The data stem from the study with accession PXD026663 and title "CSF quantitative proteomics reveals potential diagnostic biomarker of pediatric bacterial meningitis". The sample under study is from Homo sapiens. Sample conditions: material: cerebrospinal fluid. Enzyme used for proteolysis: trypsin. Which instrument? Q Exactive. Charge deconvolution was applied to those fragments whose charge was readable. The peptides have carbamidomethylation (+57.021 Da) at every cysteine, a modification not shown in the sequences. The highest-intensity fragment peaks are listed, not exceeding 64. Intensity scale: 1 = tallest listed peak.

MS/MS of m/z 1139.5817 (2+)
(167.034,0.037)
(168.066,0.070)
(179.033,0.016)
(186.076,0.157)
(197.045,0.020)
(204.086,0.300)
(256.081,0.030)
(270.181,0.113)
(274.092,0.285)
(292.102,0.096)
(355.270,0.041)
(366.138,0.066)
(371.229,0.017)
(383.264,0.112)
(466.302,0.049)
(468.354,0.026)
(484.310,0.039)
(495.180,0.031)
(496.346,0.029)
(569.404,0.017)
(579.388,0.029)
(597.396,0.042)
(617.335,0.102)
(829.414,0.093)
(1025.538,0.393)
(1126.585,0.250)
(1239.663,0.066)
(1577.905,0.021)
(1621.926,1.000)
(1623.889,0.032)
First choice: LGVLITPVPDAQAATR with O-linked sugar of composition HexNAc1Hex1NeuAc1 (+656.228 Da) (unlocalised) - 90%
Observed mass: 2277.149 Da
Peaks accounted for: 1621.926 -> Y0; 1025.538 -> y10; 204.086 -> ox HexNAc; 274.092 -> ox NeuAc-H2O; 1126.585 -> y11; 186.076 -> ox HexNAc-H2O; 270.181 -> b3; 383.264 -> b4; 617.335 -> y6; 292.102 -> ox NeuAc; 829.414 -> y8; 168.066 -> ox HexNAc-2H2O; 1239.663 -> y12; 366.138 -> ox HexHexNAc; 597.396 -> b6; 355.270 -> a4; 496.346 -> b5; 579.388 -> b6-H2O; 468.354 -> a5; 569.404 -> a6